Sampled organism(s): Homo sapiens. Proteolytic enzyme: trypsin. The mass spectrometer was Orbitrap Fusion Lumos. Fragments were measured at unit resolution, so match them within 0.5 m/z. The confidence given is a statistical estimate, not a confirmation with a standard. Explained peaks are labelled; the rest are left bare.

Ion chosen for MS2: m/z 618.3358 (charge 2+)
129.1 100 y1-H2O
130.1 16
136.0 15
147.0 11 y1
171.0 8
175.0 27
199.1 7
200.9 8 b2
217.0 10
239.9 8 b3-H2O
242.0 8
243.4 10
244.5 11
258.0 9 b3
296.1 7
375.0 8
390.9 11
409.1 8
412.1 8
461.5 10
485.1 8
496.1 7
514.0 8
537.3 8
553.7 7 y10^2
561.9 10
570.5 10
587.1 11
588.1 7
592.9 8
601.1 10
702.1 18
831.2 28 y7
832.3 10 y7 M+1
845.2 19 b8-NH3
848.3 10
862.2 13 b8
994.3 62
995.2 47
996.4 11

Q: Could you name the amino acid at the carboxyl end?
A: It is lysine (K).

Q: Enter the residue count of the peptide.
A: The peptide is 11 residues long.

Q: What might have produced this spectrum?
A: EAGFDLTQVKK [confident]

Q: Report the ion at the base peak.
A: The peak at m/z 129.1 is the ion y1-H2O, which here means the last residue (K), charge 1+ after loss of water.